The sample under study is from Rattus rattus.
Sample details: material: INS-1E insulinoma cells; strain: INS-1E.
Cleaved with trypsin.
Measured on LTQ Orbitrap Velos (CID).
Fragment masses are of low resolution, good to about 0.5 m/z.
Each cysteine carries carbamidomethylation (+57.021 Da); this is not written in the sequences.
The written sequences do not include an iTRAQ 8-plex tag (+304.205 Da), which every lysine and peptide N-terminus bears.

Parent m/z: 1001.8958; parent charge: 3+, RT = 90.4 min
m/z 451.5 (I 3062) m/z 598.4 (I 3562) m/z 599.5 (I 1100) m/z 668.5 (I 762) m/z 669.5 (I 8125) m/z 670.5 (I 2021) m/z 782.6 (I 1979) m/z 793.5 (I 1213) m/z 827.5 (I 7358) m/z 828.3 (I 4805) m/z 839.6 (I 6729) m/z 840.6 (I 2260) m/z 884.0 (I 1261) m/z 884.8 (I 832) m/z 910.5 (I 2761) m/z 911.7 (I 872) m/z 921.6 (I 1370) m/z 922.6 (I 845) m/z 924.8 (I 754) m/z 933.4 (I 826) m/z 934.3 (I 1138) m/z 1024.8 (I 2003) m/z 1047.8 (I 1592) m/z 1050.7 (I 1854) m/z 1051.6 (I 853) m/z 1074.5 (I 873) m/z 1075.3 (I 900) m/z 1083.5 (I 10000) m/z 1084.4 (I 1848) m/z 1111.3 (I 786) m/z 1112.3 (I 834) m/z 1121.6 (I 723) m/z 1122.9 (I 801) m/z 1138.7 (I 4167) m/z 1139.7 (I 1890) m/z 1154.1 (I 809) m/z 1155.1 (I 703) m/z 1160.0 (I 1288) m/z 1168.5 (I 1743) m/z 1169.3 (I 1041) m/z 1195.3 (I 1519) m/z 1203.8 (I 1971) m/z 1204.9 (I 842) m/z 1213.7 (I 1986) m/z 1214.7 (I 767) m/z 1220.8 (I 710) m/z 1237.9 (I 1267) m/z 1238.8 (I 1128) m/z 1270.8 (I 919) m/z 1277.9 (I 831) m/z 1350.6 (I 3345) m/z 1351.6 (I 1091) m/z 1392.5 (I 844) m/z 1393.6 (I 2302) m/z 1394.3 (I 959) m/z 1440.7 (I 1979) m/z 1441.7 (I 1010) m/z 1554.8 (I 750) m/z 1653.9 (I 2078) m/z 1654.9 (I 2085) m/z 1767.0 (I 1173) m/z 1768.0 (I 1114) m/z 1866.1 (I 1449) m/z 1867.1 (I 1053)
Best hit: DFLLQEYGGLNVLVNNAGIAFK
Assignment confidence: 99%
Mods: only the fixed ones
Precursor error: -1.2 ppm
Backbone bonds with an ion: 16 of 21
Fragment assignments: 451.5 -> y(1) +K; 598.4 -> y(2) +F; 669.5 -> y(3) +A; 839.6 -> y(5) +GI; 910.5 -> y(6) +A; 1024.8 -> y(7) +N; 1138.7 -> y(8) +N; 1237.9 -> y(9) +V; 1350.6 -> y(10) +L; 793.5 -> b(4); 921.6 -> b(5) +Q; 1050.7 -> b(6) +E; 1213.7 -> b(7) +Y; 1270.8 -> b(8) +G; 1440.7 -> b(10) +GL; 1554.8 -> b(11) +N; 1653.9 -> b(12) +V; 827.5 -> b(12) 2+; 1767.0 -> b(13) +L; 884.0 -> b(13) 2+; 1866.1 -> b(14) +V; 1047.8 -> b(16) 2+ +NN; 1083.5 -> b(17) 2+ +A; 1168.5 -> b(19) 2+ +GI; 1203.8 -> b(20) 2+ +A; 1121.6 -> y(8)-NH3; 1220.8 -> y(9)-NH3; 924.8 -> b(14)-H2O 2+; 782.6 -> y(4) or y(12) 2+; 599.5 -> y(2) M+1; 670.5 -> y(3) M+1; 840.6 -> y(5) M+1; 911.7 -> y(6) M+1; 922.6 -> b(5) M+1; 1051.6 -> b(6) M+1; 1139.7 -> y(8) M+1; 1214.7 -> b(7) M+1; 1238.8 -> y(9) M+1; 1351.6 -> y(10) M+1; 1441.7 -> b(10) M+1; 1654.9 -> b(12) M+1; 1768.0 -> b(13) M+1; 1867.1 -> b(14) M+1